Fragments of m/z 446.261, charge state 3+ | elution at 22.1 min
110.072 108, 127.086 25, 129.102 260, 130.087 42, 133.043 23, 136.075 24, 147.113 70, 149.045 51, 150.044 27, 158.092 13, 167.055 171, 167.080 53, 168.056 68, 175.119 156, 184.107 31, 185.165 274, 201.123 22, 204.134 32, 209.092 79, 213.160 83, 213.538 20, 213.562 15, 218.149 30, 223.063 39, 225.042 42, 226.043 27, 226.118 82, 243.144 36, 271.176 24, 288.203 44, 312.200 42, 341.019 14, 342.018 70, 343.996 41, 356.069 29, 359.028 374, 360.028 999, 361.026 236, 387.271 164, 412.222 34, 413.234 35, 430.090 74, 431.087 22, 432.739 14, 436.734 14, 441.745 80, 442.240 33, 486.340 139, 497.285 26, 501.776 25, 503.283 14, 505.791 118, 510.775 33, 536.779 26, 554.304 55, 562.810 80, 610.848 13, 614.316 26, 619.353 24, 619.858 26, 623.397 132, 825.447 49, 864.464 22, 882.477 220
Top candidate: VLNKGSDHVVLR
Chance of being right: 99%
Backbone bonds with an ion: 10 of 11; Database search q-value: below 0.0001; Measured neutral mass: 1335.761 Da
Peaks accounted for:
a2	185.165
y8	882.477
y3	387.271
y1	175.119
y4	486.340
y5	623.397
y9^2+	505.791
Imm-H	110.072
b2	213.160
y8^2+	441.745
y10^2+	562.810
y10-NH3^2+	554.304
y7	825.447
y2	288.203
y5^2+	312.200
y7^2+	413.234
y11^2+ M+1	619.858
y2-NH3	271.176
y11^2+	619.353
y8-H2O	864.464
y8-H2O^2+	432.739
y1-NH3	158.092

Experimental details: In terms of species, the sample is from Dreissena polymorpha. Digested with trypsin. Measurements were performed with Q Exactive as the instrument.